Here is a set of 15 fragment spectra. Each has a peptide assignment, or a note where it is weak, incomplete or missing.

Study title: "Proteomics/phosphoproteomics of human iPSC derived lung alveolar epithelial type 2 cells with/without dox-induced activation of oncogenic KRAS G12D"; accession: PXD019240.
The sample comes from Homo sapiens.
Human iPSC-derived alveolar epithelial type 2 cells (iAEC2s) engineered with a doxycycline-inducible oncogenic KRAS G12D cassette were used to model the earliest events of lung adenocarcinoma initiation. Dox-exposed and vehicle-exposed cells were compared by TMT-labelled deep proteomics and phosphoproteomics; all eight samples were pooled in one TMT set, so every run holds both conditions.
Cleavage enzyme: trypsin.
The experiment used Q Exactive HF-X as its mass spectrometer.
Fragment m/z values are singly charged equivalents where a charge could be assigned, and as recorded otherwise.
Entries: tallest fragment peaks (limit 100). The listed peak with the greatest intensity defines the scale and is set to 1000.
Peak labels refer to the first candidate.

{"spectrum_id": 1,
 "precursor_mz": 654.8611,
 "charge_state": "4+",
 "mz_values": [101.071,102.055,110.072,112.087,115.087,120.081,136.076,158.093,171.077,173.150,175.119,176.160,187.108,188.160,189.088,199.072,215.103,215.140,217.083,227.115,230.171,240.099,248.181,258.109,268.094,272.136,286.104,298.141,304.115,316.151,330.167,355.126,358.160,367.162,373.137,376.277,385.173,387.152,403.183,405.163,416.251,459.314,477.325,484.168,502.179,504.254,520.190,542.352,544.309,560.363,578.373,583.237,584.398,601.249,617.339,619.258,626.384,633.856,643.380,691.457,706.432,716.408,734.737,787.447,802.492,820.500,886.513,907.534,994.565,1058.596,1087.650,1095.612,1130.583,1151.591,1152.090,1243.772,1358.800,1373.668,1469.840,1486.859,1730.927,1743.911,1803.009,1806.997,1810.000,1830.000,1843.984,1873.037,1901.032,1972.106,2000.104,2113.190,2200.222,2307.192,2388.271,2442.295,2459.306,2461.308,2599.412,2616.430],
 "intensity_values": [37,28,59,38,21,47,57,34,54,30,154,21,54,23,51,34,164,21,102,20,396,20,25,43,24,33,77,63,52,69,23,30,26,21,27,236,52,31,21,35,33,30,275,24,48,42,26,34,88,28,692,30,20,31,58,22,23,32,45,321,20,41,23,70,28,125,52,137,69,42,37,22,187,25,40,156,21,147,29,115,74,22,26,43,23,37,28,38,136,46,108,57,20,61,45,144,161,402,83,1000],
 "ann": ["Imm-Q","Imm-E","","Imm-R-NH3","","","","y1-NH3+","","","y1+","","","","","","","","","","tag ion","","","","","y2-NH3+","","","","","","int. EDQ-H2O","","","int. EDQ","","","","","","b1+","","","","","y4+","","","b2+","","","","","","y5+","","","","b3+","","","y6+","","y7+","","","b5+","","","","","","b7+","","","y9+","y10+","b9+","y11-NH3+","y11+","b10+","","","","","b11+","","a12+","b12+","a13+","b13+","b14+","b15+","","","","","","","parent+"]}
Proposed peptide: (tmt)-WQVSREDQDK(tmt)VAVLSQNR (near certain, 99%)
Molecular formula: C107[13C]8H188N32[15N]2O35 | Backbone bonds with an ion: 14 of 17 | Measured neutral mass: 2615.415 Da

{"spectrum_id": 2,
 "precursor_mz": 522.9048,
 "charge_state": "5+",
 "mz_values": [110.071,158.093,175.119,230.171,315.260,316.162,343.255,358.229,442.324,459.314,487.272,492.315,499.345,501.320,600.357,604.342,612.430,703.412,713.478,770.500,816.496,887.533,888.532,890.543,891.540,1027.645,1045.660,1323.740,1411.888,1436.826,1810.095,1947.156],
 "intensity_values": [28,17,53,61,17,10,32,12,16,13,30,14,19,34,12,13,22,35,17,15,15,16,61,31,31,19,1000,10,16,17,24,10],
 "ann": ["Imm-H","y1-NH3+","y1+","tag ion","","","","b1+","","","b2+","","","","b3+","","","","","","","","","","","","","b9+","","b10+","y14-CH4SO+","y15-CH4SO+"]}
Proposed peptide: (tmt)-QEIHYARPVIILGPM(ox)K(tmt)DR (very likely, 90%)
Molecular formula: C112[13C]8H198N30[15N]2O30S | Backbone bonds with an ion: 6 of 17 | Measured neutral mass: 2609.488 Da

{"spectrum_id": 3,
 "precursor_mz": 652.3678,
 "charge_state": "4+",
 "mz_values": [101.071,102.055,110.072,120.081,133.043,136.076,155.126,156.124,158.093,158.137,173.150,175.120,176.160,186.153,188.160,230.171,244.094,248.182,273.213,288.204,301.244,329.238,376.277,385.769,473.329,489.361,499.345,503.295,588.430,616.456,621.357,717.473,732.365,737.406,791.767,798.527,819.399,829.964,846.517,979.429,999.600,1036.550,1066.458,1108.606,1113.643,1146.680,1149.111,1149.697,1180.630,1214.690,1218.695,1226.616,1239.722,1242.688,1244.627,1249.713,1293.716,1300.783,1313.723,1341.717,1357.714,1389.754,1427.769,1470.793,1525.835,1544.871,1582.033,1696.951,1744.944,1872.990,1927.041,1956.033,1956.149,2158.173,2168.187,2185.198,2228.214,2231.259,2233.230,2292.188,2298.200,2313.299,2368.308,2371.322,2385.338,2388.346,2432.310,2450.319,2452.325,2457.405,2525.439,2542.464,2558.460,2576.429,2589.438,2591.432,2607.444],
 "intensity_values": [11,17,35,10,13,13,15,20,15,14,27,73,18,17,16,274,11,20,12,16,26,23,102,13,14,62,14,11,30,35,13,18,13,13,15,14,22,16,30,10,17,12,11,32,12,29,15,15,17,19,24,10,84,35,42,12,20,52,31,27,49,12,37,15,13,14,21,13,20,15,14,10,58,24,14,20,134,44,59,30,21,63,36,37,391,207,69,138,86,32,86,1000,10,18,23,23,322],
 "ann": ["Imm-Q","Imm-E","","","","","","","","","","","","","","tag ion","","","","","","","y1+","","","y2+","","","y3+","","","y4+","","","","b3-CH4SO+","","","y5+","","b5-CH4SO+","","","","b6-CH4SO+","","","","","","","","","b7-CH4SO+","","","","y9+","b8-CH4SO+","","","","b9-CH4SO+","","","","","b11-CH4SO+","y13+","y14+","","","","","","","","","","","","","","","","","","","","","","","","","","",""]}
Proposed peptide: (tmt)-M(ox)K(tmt)QSNNEANLREEVLK(tmt) (very likely, 90%)
Molecular formula: C102[13C]12H195N28[15N]3O35S | Backbone bonds with an ion: 8 of 15 | Measured neutral mass: 2605.442 Da

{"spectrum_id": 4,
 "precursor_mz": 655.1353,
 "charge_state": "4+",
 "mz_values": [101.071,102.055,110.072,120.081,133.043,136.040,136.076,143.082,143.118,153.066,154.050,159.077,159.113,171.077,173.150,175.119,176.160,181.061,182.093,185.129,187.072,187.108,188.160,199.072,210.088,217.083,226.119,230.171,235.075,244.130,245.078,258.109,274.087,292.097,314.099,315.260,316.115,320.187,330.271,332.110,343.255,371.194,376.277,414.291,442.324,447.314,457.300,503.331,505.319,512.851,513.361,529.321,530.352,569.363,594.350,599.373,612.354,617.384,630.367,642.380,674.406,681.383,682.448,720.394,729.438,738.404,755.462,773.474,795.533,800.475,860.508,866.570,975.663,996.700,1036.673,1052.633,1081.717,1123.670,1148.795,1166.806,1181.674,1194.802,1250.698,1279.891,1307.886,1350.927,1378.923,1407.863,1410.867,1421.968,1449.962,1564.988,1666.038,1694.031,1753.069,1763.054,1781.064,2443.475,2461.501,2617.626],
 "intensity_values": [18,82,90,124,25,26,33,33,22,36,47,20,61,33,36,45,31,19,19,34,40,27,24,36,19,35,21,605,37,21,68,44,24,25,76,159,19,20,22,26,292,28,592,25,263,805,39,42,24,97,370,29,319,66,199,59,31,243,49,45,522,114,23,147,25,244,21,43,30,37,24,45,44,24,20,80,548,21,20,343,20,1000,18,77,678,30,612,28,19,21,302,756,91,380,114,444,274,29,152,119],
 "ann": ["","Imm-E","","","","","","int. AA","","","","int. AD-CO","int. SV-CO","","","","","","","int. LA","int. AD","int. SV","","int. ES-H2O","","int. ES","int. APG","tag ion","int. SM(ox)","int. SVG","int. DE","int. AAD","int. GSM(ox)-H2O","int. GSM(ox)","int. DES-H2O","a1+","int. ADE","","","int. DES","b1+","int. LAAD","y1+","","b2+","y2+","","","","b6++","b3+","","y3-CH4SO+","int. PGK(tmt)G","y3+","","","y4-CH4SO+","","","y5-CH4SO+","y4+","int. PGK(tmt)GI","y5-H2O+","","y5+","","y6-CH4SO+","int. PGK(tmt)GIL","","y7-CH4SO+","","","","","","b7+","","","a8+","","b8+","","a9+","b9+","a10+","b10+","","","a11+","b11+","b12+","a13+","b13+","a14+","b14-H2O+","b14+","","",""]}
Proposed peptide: (tmt)-IVAPGK(tmt)GILAADESVGSM(ox)AK(tmt) (near certain, 99%)
Molecular formula: C107[13C]12H204N25[15N]3O34S | Backbone bonds with an ion: 17 of 19 | Measured neutral mass: 2616.512 Da

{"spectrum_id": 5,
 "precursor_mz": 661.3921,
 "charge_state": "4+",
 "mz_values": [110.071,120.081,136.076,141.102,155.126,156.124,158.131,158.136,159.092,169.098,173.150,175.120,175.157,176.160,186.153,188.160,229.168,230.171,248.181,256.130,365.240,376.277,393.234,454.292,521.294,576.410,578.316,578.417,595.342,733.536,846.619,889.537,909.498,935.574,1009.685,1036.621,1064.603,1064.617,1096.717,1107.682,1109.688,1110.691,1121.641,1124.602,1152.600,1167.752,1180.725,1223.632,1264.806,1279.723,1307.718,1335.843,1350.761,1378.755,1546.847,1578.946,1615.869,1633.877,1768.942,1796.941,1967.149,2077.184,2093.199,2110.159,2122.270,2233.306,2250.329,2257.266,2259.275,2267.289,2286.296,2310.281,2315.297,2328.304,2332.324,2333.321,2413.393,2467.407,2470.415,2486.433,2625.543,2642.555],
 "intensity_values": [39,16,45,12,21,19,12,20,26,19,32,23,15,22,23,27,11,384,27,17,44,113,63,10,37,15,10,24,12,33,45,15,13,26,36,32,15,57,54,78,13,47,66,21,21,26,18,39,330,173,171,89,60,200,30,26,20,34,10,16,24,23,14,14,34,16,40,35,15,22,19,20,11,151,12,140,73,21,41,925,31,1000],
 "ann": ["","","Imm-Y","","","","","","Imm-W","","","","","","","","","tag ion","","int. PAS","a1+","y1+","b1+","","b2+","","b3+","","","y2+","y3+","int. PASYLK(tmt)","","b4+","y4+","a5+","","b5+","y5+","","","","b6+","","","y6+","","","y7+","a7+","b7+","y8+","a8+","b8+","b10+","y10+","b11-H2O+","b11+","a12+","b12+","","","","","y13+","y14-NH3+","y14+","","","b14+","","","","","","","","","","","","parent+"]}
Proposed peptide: (tmt)-YQGK(tmt)EGWAPASYLK(tmt)K(tmt) (near certain, 99%)
Molecular formula: C113[13C]16H200N24[15N]4O30 | Backbone bonds with an ion: 14 of 14 | Measured neutral mass: 2641.539 Da

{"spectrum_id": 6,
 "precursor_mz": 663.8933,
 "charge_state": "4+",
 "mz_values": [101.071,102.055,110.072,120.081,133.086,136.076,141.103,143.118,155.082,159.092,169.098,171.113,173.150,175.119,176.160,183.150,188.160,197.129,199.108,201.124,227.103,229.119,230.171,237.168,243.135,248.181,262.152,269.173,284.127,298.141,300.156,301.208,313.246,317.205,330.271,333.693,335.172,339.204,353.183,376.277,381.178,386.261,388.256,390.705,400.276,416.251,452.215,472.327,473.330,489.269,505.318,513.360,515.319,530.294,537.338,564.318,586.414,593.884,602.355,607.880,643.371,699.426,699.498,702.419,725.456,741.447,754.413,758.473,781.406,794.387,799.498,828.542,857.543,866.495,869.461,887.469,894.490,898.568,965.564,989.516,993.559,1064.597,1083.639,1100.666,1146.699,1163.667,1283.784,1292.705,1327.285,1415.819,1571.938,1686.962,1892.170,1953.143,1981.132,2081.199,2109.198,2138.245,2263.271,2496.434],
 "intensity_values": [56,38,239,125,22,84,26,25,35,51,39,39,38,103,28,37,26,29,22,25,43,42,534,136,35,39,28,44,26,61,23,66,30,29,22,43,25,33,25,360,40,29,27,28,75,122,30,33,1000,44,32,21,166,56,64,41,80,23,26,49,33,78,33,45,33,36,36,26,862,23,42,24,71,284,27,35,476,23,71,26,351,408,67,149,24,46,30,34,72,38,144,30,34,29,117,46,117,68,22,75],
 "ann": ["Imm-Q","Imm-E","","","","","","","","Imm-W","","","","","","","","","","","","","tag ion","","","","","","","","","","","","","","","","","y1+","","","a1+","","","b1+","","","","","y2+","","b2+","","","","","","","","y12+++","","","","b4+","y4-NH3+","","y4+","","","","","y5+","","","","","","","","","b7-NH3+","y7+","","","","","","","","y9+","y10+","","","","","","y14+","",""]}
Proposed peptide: (tmt)-WVPLQIDMK(tmt)PEVPREK(tmt) (near certain, 99%)
Molecular formula: C114[13C]12H205N26[15N]3O30S | Backbone bonds with an ion: 10 of 15 | Measured neutral mass: 2651.544 Da

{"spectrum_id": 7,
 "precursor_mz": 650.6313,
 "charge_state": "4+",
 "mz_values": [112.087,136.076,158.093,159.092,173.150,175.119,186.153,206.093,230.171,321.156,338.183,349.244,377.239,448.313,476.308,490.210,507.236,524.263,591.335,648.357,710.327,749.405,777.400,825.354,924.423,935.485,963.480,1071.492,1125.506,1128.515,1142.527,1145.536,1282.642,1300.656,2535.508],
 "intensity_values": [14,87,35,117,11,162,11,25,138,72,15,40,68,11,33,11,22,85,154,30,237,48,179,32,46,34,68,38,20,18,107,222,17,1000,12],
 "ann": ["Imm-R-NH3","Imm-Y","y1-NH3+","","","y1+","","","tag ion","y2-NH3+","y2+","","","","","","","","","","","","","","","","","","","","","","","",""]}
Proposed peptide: (tmt)-K(tmt)FGEAIGM(ox)GFPVK(tmt)VPYR (toss-up, 60%)
Measured neutral mass: 2598.496 Da

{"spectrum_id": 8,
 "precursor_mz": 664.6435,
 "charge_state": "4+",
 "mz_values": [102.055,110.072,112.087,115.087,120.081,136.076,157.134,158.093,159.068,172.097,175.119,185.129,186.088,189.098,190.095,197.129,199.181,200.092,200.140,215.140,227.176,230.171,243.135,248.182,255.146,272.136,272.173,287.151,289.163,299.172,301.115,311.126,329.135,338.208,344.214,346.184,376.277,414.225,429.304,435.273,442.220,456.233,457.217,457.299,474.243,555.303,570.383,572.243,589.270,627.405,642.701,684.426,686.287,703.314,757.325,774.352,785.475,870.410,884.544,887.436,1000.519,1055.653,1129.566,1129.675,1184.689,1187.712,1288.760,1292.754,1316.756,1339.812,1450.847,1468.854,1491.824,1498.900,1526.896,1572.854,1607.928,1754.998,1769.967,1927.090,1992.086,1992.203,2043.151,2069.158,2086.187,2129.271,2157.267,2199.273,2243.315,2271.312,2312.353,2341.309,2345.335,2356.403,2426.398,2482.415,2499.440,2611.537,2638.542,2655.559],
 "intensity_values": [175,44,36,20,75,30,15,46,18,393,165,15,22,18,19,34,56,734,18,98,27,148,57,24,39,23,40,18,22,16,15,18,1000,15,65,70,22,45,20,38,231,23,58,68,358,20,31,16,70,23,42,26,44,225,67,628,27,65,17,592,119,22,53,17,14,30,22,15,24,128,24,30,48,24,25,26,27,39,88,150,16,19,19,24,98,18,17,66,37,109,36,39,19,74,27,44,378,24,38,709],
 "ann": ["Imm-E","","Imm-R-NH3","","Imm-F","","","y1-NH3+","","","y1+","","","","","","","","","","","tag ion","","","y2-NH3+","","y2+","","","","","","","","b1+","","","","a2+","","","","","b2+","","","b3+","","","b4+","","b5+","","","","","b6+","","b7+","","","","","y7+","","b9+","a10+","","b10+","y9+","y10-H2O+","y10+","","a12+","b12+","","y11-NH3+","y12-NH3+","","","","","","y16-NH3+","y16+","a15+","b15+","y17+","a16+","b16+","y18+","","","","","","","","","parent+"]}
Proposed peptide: (tmt)-NILGGTVFREPIIC(cam)K(tmt)NIPR (very likely, 90%)
Molecular formula: C114[13C]8H205N31[15N]2O30S | Backbone bonds with an ion: 14 of 18 | Measured neutral mass: 2654.545 Da

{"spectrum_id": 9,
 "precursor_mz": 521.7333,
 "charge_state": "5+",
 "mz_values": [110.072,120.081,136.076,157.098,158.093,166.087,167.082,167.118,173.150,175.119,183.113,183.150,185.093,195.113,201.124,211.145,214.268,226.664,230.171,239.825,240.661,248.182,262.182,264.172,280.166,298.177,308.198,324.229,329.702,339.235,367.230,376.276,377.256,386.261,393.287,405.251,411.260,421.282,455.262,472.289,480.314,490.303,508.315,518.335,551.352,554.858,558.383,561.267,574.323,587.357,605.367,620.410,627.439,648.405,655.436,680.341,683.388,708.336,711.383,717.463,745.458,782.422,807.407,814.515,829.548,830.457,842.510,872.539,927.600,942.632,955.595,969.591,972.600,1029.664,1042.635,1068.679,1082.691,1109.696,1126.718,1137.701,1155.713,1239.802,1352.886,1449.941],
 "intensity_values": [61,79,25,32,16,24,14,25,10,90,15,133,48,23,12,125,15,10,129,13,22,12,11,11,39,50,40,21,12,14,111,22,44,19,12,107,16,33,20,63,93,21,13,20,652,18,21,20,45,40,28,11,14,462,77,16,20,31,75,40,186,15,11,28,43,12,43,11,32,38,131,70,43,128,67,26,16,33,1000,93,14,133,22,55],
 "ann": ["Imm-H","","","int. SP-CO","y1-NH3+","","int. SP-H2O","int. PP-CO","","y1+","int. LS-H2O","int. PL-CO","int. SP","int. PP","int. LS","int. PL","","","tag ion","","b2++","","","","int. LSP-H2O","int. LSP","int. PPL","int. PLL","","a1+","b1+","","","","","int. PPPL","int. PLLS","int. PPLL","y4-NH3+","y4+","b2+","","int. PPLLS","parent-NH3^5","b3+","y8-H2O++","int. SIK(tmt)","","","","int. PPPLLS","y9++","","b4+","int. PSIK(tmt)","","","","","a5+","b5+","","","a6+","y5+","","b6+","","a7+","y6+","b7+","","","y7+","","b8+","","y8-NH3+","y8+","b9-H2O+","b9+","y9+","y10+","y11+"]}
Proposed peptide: (tmt)-HLAPPPLLSPLLPSIK(tmt)PTVR (near certain, 99%)
Molecular formula: C118[13C]8H212N28[15N]2O28 | Backbone bonds with an ion: 17 of 19 | Measured neutral mass: 2603.630 Da

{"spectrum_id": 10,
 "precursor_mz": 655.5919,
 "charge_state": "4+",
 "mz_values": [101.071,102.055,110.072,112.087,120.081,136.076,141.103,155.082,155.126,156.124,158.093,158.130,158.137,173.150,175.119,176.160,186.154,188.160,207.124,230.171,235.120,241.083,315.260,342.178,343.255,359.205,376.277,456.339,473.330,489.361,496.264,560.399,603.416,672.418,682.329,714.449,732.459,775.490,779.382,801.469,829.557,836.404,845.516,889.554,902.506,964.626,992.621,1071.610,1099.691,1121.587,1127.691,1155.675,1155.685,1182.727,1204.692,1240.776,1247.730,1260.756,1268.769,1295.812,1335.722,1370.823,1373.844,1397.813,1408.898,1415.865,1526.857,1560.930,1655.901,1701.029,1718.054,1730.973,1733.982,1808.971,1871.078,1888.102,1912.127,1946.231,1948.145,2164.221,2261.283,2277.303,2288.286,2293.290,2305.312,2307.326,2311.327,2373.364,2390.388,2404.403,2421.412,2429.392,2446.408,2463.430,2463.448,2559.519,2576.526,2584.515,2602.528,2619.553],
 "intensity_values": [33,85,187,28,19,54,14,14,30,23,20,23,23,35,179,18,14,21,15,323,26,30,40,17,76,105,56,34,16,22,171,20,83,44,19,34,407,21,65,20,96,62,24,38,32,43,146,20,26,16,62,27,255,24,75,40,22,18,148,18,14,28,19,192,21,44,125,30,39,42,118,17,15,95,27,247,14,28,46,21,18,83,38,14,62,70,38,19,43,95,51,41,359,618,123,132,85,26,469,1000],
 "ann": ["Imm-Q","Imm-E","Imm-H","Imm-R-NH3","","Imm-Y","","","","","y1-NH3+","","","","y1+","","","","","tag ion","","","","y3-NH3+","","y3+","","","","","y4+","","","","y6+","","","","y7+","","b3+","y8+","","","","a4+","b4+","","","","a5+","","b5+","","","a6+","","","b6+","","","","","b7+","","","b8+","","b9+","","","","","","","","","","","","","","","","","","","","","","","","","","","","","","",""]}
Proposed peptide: (tmt)-K(tmt)IEYYLEEEQGPADHPSR (very likely, 95%)
Molecular formula: C111[13C]8H181N27[15N]2O37 | Backbone bonds with an ion: 13 of 17 | Measured neutral mass: 2618.338 Da

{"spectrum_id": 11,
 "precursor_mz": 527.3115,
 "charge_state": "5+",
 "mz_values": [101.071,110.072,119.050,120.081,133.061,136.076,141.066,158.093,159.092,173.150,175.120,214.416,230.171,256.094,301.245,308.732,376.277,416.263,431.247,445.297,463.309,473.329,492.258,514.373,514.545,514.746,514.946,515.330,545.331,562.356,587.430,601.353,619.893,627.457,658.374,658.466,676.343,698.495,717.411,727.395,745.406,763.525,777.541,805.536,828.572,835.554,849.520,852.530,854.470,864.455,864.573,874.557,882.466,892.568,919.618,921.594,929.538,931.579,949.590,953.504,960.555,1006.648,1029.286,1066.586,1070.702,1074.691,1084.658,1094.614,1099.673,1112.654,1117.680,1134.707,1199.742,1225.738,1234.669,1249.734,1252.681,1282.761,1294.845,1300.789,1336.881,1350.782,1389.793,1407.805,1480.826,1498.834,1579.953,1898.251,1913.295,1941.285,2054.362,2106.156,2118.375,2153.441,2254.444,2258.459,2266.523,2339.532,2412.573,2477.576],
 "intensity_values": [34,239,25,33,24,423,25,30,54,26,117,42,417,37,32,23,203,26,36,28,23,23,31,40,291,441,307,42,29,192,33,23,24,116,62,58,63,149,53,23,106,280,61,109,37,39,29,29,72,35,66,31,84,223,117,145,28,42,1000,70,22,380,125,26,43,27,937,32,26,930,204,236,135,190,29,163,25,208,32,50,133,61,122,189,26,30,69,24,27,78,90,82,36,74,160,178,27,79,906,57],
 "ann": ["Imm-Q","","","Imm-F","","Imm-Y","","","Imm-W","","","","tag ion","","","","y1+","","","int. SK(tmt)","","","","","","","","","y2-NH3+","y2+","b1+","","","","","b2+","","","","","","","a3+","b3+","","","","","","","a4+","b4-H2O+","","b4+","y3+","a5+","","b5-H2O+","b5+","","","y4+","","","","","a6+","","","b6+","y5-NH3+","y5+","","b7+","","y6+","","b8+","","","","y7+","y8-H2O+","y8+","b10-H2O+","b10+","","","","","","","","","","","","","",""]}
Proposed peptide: (tmt)-K(tmt)AFSGYLGTDQSK(tmt)WK(tmt) (near certain, 99%)
Molecular formula: C111[13C]16H198N24[15N]4O31 | Backbone bonds with an ion: 14 of 14 | Measured neutral mass: 2631.521 Da

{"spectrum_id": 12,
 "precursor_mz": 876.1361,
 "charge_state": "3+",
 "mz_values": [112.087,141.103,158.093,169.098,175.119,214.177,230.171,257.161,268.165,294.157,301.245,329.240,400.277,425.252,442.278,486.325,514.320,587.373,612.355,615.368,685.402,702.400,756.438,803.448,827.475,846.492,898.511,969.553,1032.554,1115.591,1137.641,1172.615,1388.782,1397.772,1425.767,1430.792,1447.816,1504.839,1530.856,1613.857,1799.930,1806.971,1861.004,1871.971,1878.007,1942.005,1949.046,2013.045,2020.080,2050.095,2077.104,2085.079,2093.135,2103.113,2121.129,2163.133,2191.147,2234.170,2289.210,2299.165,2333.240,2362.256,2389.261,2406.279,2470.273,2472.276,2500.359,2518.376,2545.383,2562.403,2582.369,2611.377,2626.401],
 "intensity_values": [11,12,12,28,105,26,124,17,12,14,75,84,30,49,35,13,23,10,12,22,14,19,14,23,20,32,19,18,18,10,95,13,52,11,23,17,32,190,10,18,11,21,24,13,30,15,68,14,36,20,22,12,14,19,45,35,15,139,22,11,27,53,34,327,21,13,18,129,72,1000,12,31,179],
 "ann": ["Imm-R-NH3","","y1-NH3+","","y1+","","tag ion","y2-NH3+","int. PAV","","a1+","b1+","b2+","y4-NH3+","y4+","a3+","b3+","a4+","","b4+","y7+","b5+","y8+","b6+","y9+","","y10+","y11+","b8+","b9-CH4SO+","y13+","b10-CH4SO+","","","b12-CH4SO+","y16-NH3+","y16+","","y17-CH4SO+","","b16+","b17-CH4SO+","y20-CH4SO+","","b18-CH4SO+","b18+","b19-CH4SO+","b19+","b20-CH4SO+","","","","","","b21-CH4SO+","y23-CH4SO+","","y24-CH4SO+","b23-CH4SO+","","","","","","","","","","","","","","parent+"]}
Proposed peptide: (tmt)-VANTSTQTM(ox)GPRPAAAAAAATPAVR (near certain, 99%)
Molecular formula: C107[13C]4H189N34[15N]O36S | Backbone bonds with an ion: 17 of 24 | Measured neutral mass: 2625.386 Da

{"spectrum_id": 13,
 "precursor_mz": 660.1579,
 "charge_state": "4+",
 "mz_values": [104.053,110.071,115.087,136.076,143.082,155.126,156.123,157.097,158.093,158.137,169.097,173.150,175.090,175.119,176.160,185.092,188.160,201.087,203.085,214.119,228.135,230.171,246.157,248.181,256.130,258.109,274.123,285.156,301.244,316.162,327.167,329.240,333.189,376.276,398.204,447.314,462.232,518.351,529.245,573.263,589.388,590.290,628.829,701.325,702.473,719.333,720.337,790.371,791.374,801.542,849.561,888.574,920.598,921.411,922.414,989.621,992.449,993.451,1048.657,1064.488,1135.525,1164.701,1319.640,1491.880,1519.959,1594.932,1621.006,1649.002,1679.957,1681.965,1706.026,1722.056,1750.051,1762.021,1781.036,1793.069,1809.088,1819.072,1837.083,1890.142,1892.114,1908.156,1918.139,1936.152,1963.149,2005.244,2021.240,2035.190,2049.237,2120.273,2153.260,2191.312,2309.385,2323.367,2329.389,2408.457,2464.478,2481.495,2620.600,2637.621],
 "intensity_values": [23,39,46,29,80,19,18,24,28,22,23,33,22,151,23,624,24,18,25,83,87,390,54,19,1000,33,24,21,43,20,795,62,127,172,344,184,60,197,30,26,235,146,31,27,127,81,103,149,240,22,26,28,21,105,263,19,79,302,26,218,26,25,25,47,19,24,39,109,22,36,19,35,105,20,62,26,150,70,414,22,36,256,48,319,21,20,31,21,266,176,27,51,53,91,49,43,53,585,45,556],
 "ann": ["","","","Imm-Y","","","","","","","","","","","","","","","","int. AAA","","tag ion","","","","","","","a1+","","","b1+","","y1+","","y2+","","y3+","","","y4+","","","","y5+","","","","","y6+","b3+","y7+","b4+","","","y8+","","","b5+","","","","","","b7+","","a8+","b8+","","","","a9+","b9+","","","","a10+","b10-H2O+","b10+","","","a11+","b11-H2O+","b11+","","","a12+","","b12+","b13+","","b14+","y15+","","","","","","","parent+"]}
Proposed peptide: (tmt)-VYK(tmt)AQNK(tmt)ETSVLAAAK(tmt) (near certain, 99%)
Molecular formula: C108[13C]16H209N25[15N]4O32 | Backbone bonds with an ion: 13 of 15 | Measured neutral mass: 2636.602 Da

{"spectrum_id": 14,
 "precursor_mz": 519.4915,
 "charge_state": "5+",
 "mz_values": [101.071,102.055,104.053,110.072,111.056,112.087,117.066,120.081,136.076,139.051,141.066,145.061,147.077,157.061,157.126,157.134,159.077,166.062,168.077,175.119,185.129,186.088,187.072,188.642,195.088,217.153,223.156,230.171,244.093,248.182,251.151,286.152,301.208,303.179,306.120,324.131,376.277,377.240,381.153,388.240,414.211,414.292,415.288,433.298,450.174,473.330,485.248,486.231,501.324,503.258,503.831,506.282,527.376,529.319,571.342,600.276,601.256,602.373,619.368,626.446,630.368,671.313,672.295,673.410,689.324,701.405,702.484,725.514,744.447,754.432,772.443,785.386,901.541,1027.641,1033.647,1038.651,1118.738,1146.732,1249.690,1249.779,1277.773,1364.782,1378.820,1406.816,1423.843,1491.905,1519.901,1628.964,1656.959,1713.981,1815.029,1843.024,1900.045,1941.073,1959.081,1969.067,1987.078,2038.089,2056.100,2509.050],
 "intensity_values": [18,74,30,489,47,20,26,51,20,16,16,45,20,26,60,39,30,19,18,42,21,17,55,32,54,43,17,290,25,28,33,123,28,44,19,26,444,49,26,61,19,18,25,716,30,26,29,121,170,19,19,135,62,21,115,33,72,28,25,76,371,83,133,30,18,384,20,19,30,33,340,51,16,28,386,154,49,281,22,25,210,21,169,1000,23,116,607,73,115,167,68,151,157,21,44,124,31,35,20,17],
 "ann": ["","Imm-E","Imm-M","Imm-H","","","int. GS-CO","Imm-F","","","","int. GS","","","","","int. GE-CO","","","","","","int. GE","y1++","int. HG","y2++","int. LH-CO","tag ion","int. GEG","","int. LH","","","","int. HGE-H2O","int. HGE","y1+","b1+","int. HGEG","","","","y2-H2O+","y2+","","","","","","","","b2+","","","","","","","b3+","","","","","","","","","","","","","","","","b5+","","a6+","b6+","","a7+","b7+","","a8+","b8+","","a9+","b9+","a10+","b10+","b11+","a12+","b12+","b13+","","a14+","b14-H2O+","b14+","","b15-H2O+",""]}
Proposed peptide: (tmt)-FELGK(tmt)LMELHGEGSSSGK(tmt) (near certain, 99%)
Molecular formula: C106[13C]12H192N25[15N]3O34S | Backbone bonds with an ion: 15 of 17 | Measured neutral mass: 2592.421 Da

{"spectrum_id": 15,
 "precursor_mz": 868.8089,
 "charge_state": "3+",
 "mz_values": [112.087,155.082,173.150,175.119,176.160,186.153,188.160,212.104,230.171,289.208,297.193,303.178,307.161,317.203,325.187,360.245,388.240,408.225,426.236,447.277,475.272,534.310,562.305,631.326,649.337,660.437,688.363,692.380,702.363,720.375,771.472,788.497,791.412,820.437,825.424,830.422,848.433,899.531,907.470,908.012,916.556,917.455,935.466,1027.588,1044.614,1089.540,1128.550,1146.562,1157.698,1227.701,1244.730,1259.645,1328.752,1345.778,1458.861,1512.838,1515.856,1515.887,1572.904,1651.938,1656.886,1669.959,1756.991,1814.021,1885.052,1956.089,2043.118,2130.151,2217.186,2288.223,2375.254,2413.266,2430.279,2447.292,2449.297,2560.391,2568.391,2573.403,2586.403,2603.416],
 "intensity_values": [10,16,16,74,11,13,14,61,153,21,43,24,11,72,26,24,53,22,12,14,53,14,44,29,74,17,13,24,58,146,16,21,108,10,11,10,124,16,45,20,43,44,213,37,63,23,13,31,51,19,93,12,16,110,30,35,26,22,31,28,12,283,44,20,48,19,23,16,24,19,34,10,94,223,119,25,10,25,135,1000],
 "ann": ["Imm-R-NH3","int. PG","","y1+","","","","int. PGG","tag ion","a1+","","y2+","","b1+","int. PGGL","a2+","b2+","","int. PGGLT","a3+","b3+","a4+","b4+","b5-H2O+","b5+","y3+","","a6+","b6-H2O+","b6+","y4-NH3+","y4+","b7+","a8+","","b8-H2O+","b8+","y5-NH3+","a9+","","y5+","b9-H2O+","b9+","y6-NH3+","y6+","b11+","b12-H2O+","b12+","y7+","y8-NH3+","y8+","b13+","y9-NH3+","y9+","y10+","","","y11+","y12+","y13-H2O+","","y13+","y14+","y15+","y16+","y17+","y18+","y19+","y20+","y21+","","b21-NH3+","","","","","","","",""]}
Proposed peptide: (tmt)-SASSSAAGSPGGLTSLQQQK(tmt)QR (near certain, 99%)
Molecular formula: C102[13C]8H188N32[15N]2O38 | Backbone bonds with an ion: 21 of 21 | Measured neutral mass: 2603.405 Da